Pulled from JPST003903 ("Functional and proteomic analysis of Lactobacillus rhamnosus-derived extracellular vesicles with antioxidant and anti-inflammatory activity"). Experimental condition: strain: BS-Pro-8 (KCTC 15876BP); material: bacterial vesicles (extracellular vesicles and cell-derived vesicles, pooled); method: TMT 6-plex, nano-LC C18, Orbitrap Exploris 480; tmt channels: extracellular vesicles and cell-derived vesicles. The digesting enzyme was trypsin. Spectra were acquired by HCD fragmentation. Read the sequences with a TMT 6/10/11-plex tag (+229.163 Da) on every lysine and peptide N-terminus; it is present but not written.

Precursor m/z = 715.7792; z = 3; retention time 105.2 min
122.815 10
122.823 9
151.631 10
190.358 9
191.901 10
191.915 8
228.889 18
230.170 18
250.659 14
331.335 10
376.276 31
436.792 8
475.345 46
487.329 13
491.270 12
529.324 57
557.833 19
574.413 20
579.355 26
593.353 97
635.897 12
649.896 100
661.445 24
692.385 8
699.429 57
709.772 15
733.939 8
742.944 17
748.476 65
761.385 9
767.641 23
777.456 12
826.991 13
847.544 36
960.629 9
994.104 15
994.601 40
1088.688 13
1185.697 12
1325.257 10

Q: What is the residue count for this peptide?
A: Length: 15 residues.

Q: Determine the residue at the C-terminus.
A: That is lysine (K).

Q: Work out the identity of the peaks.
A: 376.276 = y(1) | 475.345 = y(2) | 574.413 = y(3) | 661.445 = y(4) | 748.476 = y(5) | 847.544 = y(6) | 960.629 = y(7) | 1088.688 = y(9) | 529.324 = b(6)++ | 557.833 = b(7)++ | 1185.697 = b(8) | 593.353 = b(8)++ | 649.896 = b(9)++ | 699.429 = b(10)++ | 742.944 = b(11)++ | 733.939 = b(11)-H2O++ | 777.456 = b(12)-H2O++ | 826.991 = b(13)-H2O++ | 709.772 = p-H2O+++ | 230.170 = tag ion

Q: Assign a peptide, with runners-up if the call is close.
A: VKGQADGALVSSVVK [high]

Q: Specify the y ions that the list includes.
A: y1, y2, y3, y4, y5, y6, y7 and y9.

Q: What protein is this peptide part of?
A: GatB/YqeY domain-containing protein (CYJ91_01650, A0AAP8J2L3), residues 129 to 143; number of other genes with the same peptide: 2.